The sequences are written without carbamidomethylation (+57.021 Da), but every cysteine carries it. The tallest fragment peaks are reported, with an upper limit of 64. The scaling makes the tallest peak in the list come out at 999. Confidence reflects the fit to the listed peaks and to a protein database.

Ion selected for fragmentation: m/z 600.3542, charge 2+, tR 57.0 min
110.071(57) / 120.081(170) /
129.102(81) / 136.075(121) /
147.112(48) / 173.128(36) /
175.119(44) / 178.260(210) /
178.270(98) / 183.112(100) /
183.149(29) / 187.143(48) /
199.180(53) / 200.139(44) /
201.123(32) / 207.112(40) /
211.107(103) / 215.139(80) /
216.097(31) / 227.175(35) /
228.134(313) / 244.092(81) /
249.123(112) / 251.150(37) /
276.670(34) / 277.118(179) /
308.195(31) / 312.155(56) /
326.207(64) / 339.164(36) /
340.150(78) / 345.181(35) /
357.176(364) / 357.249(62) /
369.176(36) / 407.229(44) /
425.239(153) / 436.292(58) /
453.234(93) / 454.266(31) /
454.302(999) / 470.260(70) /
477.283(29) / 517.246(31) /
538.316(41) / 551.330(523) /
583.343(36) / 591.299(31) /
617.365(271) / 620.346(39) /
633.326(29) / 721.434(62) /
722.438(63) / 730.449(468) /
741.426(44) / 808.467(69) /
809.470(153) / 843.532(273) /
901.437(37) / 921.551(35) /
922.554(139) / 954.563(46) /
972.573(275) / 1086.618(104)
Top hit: LNEILYPPLK
Certainty: very strong
Modifications: none
Theoretical neutral mass: 1198.6962 Da
Backbone bonds with an ion: 8 of 9
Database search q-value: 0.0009
Order taken from the database: P8-L9
Explained peaks:
129.102  y1-H2O
136.075  Imm-Y
147.112  y1
199.180  int(IL-CO)
200.139  a2
211.107  b2-NH3
216.097  int(NE-CO)
227.175  int(IL)
228.134  b2
244.092  int(NE)
308.195  int(PPL)
339.164  b3-H2O
340.150  b3-NH3
357.176  b3
357.249  y3
436.292  y4-H2O
453.234  b4-NH3
454.302  y4
470.260  b4
583.343  b5
617.365  y5
730.449  y6
843.532  y7
954.563  y8-H2O
972.573  y8
1086.618  y9

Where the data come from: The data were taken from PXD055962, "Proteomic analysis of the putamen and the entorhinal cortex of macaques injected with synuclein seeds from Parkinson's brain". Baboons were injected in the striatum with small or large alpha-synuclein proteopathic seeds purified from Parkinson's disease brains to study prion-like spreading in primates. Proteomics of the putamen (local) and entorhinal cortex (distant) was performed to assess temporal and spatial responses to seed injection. The sample: organism: Papio (baboon). The peptides come from proteins digested with trypsin. Instrument used: Orbitrap Fusion Lumos. Fragmentation used: HCD.